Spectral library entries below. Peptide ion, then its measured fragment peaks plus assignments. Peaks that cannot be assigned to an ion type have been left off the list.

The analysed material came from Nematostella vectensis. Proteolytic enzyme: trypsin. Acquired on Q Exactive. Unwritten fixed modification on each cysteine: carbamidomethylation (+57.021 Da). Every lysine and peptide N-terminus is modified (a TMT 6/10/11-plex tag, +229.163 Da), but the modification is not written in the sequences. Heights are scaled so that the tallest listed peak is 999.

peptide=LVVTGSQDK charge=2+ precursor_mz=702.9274
x 101.071 height 29 assignment Q immonium
x 230.169 height 999 assignment tag ion
x 315.258 height 137 assignment a1
x 343.253 height 384 assignment b1
x 376.274 height 478 assignment y1
x 414.327 height 62 assignment a2
x 442.321 height 319 assignment b2
x 491.301 height 45 assignment y2
x 513.395 height 25 assignment a3
x 541.389 height 183 assignment b3
x 619.357 height 36 assignment y3
x 642.437 height 83 assignment b4
x 699.457 height 40 assignment b5
x 706.389 height 42 assignment y4
x 746.389 height 17 assignment y5-NH3
x 763.410 height 137 assignment y5
x 786.492 height 36 assignment b6
x 846.448 height 18 assignment y6-H2O
x 864.459 height 207 assignment y6
x 914.544 height 18 assignment b7
x 963.527 height 162 assignment y7
x 1029.575 height 128 assignment b8
x 1062.596 height 175 assignment y8
Probability: 99%

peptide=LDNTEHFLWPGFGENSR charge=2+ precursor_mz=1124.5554
x 110.071 height 100 assignment H immonium
x 112.087 height 47 assignment R-NH3 immonium
x 120.080 height 45 assignment F immonium
x 175.118 height 193 assignment y1
x 230.169 height 999 assignment tag ion
x 262.150 height 47 assignment y2
x 315.258 height 111 assignment a1
x 343.253 height 142 assignment b1
x 359.167 height 39 assignment y3-NH3
x 376.193 height 95 assignment y3
x 458.279 height 311 assignment b2
x 488.213 height 48 assignment y4-NH3
x 562.257 height 73 assignment y5
x 572.322 height 105 assignment b3
x 645.374 height 63 assignment a4
x 673.367 height 92 assignment b4
x 709.328 height 30 assignment y6
x 766.346 height 44 assignment y7
x 774.415 height 85 assignment a5
x 802.412 height 216 assignment b5
x 845.385 height 26 assignment y8-H2O
x 846.371 height 99 assignment y8-NH3
x 863.397 height 527 assignment y8
x 911.474 height 70 assignment a6
x 939.470 height 257 assignment b6
x 1032.457 height 45 assignment y9-NH3
x 1049.474 height 171 assignment y9
x 1058.545 height 45 assignment a7
x 1086.537 height 215 assignment b7
x 1162.562 height 99 assignment y10
x 1199.622 height 169 assignment b8
x 1309.620 height 66 assignment y11
x 1385.705 height 62 assignment b9
x 1446.683 height 101 assignment y12
x 1575.716 height 33 assignment y13
x 1676.784 height 23 assignment y14
Probability: 99%

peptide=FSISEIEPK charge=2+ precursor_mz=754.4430
x 102.055 height 19 assignment E immonium
x 120.080 height 25 assignment F immonium
x 173.128 height 11 assignment int SI-CO
x 201.123 height 12 assignment int SI
x 217.080 height 16 assignment int SE
x 230.169 height 721 assignment tag ion
x 349.242 height 114 assignment a1
x 376.274 height 146 assignment y1
x 377.237 height 225 assignment b1
x 417.197 height 17 assignment int SISE
x 436.274 height 42 assignment a2
x 446.259 height 26 assignment b2-H2O
x 464.269 height 253 assignment b2
x 473.327 height 999 assignment y2
x 549.358 height 80 assignment a3
x 559.340 height 28 assignment b3-H2O
x 577.353 height 142 assignment b3
x 584.358 height 97 assignment y3-H2O
x 602.369 height 120 assignment y3
x 636.390 height 12 assignment a4
x 646.375 height 12 assignment b4-H2O
x 664.384 height 107 assignment b4
x 715.452 height 91 assignment y4
x 745.434 height 107 assignment parent-H2O^2
x 765.431 height 68 assignment a5
x 775.416 height 49 assignment b5-H2O
x 793.426 height 347 assignment b5
x 826.484 height 18 assignment y5-H2O
x 844.494 height 53 assignment y5
x 878.514 height 45 assignment a6
x 906.509 height 228 assignment b6
x 913.513 height 16 assignment y6-H2O
x 931.527 height 171 assignment y6
x 1007.557 height 47 assignment a7
x 1017.538 height 12 assignment b7-H2O
x 1035.552 height 407 assignment b7
x 1044.610 height 54 assignment y7
x 1131.642 height 115 assignment y8
x 1132.606 height 12 assignment b8
Probability: 99%

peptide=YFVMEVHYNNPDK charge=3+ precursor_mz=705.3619
x 102.055 height 62 assignment E immonium
x 104.053 height 41 assignment M immonium
x 110.071 height 999 assignment H immonium
x 120.080 height 22 assignment F immonium
x 136.075 height 79 assignment Y immonium
x 209.139 height 18 assignment int VH-CO
x 229.092 height 12 assignment int NN
x 230.169 height 370 assignment tag ion
x 237.134 height 35 assignment int VH
x 261.089 height 28 assignment int ME
x 273.133 height 38 assignment int HY-CO
x 278.113 height 17 assignment int YN
x 294.680 height 19 assignment y3^2
x 301.128 height 50 assignment int HY
x 365.237 height 26 assignment a1
x 376.274 height 401 assignment y1
x 393.232 height 85 assignment b1
x 415.171 height 11 assignment int HYN
x 491.301 height 39 assignment y2
x 512.304 height 12 assignment a2
x 529.212 height 15 assignment int HYNN
x 540.300 height 85 assignment b2
x 570.343 height 12 assignment y3-H2O
x 588.353 height 316 assignment y3
x 611.372 height 16 assignment a3
x 639.368 height 165 assignment b3
x 684.390 height 11 assignment y4-H2O
x 685.369 height 25 assignment y4-NH3
x 702.396 height 77 assignment y4
x 742.413 height 11 assignment a4
x 770.408 height 141 assignment b4
x 799.411 height 36 assignment y5-NH3
x 816.438 height 103 assignment y5
x 871.454 height 49 assignment a5
x 899.450 height 444 assignment b5
x 962.475 height 28 assignment y6-NH3
x 970.524 height 37 assignment a6
x 979.500 height 95 assignment y6
x 998.518 height 271 assignment b6
x 1099.531 height 22 assignment y7-NH3
x 1107.582 height 25 assignment a7
x 1116.559 height 34 assignment y7
x 1135.577 height 107 assignment b7
x 1298.637 height 16 assignment b8
x 1526.722 height 10 assignment b10
Probability: 99%

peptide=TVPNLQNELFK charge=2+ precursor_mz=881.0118
x 101.070 height 12 assignment Q immonium
x 120.079 height 22 assignment F immonium
x 184.106 height 12 assignment int PN-CO
x 212.100 height 129 assignment int PN
x 230.167 height 645 assignment tag ion
x 243.106 height 14 assignment int QN
x 303.219 height 165 assignment a1
x 325.183 height 80 assignment int PNL
x 331.213 height 999 assignment b1
x 358.260 height 61 assignment y1-H2O
x 372.146 height 21 assignment int QNE
x 376.271 height 400 assignment y1
x 402.286 height 387 assignment a2
x 412.271 height 159 assignment b2-H2O
x 430.281 height 949 assignment b2
x 453.239 height 64 assignment int PNLQ
x 485.229 height 20 assignment int LQNE
x 523.337 height 321 assignment y2
x 567.281 height 19 assignment int PNLQN
x 613.379 height 31 assignment a4
x 636.420 height 248 assignment y3
x 641.373 height 135 assignment b4
x 657.858 height 13 assignment y9-NH3^2
x 696.321 height 55 assignment int PNLQNE
x 715.904 height 23 assignment y10^2
x 726.461 height 78 assignment a5
x 747.450 height 31 assignment y4-H2O
x 754.456 height 108 assignment b5
x 765.460 height 117 assignment y4
x 862.476 height 27 assignment y5-NH3
x 872.003 height 65 assignment parent-H2O^2
x 989.550 height 32 assignment y6-H2O
x 990.533 height 56 assignment y6-NH3
x 996.555 height 48 assignment b7
x 1007.559 height 134 assignment y6
x 1097.602 height 27 assignment a8
x 1120.642 height 95 assignment y7
x 1125.595 height 123 assignment b8
x 1210.689 height 17 assignment a9
x 1217.657 height 19 assignment y8-NH3
x 1234.683 height 61 assignment y8
x 1238.678 height 81 assignment b9
x 1313.727 height 25 assignment y9-H2O
x 1314.708 height 78 assignment y9-NH3
x 1331.736 height 793 assignment y9
x 1357.748 height 14 assignment a10
x 1385.746 height 49 assignment b10
x 1430.800 height 79 assignment y10
Probability: 99%

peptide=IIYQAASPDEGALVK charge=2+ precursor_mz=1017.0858
x 101.071 height 20 assignment Q immonium
x 136.075 height 37 assignment Y immonium
x 213.086 height 38 assignment int PD
x 230.169 height 999 assignment tag ion
x 292.128 height 24 assignment int YQ
x 315.258 height 344 assignment a1
x 342.128 height 40 assignment int PDE
x 343.253 height 730 assignment b1
x 363.165 height 19 assignment int YQA
x 376.274 height 664 assignment y1
x 399.149 height 33 assignment int PDEG
x 428.342 height 80 assignment a2
x 456.337 height 517 assignment b2
x 470.187 height 38 assignment int PDEGA
x 475.343 height 257 assignment y2
x 583.270 height 33 assignment int PDEGAL
x 588.426 height 172 assignment y3
x 591.404 height 62 assignment a3
x 619.399 height 267 assignment b3
x 659.463 height 52 assignment y4
x 716.484 height 147 assignment y5
x 719.462 height 68 assignment a4
x 747.458 height 337 assignment b4
x 790.499 height 31 assignment a5
x 818.494 height 262 assignment b5
x 827.513 height 34 assignment y6-H2O
x 845.526 height 185 assignment y6
x 861.537 height 19 assignment a6
x 889.531 height 242 assignment b6
x 958.553 height 24 assignment b7-H2O
x 1057.605 height 268 assignment y8
x 1144.637 height 125 assignment y9
x 1188.645 height 47 assignment b9
x 1215.674 height 106 assignment y10
x 1286.712 height 73 assignment y11
x 1317.678 height 21 assignment b10
x 1374.697 height 13 assignment b11
x 1397.747 height 34 assignment y12-NH3
x 1414.770 height 26 assignment y12
x 1445.742 height 30 assignment b12
x 1558.820 height 14 assignment b13
x 1559.825 height 46 assignment y13-H2O
x 1577.830 height 41 assignment y13
x 1690.920 height 19 assignment y14
Probability: 99%